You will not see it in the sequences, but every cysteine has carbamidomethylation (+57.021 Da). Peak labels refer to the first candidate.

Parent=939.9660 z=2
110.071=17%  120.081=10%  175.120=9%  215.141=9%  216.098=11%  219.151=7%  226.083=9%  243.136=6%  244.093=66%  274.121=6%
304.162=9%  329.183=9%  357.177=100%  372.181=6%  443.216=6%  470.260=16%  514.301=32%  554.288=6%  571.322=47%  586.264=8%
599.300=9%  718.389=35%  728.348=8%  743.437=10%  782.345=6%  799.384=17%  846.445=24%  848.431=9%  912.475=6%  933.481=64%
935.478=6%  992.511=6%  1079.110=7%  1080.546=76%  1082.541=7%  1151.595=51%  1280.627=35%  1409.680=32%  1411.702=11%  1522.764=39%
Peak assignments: F immonium = 120.081, y1+ = 175.120, internal-EL-CO = 215.141, a2+ = 216.098, b2-H2O+ = 226.083, internal-EL = 243.136, b2+ = 244.093, y2+ = 304.162, a3+ = 329.183, b3+ = 357.177, internal-LEEA = 443.216, b4+ = 470.260, y4+ = 514.301, y5-NH3+ = 554.288, y5+ = 571.322, b5+ = 599.300, y6+ = 718.389, b6+ = 728.348, b7-NH3+ = 782.345, b7+ = 799.384, y7+ = 846.445, y8+ = 933.481, y9+ = 1080.546, y10+ = 1151.595, y11+ = 1280.627, y12+ = 1409.680, y13+ = 1522.764
Sequence: NELLEEAFSQFGPIER (99%)
Modifications: none; Chemical formula: C84H127N21O28; Mass error: +0.8 ppm; Cleavages seen: 13 of 15; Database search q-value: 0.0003; Source protein: Splicing factor, proline- and glutamine-rich (SFPQ, P23246); Residues: 384-399; Organism: Homo sapiens; Measured neutral mass: 1877.917 Da; Order not shown by the fragments: N1-E2, P13-I14

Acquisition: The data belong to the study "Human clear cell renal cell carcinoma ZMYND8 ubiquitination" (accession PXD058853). The sample originates from Homo sapiens. Conditions of this sample: strain: HEK293T; material: cell lysate immunoprecipitate; genotype: overexpression of tagged ZMYND8, ubiquitin and SPOP. enzyme=trypsin. Data acquired on LTQ Orbitrap Elite. Fragments with a clear isotope pattern were recalculated as singly charged ions.